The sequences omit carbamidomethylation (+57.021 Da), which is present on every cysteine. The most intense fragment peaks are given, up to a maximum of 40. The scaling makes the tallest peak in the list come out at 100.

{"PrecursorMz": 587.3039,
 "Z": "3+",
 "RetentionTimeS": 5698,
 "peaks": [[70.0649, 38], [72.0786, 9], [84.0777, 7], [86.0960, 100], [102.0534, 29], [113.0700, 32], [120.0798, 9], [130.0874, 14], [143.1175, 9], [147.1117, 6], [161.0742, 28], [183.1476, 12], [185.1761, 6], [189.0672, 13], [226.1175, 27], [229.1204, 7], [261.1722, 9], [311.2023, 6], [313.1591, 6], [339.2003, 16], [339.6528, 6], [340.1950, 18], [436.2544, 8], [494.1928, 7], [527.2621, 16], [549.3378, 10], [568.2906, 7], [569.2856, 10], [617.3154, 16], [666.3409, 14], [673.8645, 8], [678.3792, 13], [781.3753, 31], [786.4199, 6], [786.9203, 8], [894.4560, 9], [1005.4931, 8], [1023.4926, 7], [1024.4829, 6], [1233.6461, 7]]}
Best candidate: GMPQIPIEIDSDGFIK (confident, 99%)
Error: +2.1 ppm
Intensity explained: 75%
Cleavages seen: 9 of 15
Taxon: Haloferax mediterranei
Assigned peaks:
70.0649 → imm(P)
86.0960 → imm(L/I)
102.0534 → imm(E)
120.0798 → imm(F)
130.0874 → y1-NH3
147.1117 → y1
161.0742 → a2
189.0672 → b2
226.1175 → internal-PQ
339.2003 → internal-PQI
436.2544 → internal-PQIP
527.2621 → b5
549.3378 → internal-PQIPI
568.2906 → y15+++
617.3154 → y11++
666.3409 → y6
673.8645 → y12++
678.3792 → internal-PQIPIE
781.3753 → y7
786.4199 → y14++
786.9203 → y14++ isotope
894.4560 → y8
1005.4931 → y9-H2O
1023.4926 → y9
1233.6461 → y11

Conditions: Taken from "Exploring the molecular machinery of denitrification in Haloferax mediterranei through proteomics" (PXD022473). This sample is of Haloferax mediterranei ATCC 33500 origin. Experimental condition: strain: R-4 (ATCC 33500); material: membrane fraction (detergent micelles); genotype: wild type; treatment: anaerobic with 50 mM nitrate (denitrifying); time: 6 days anaerobic incubation; medium: 20% salt water with 0.5% yeast extract; extract: Triton X-100 solubilised membrane proteins; method: reversed-phase peptide LC, positive ESI QTOF, Auto MS/MS. Proteins were proteolysed with trypsin. The technique used to fragment the peptides was CID.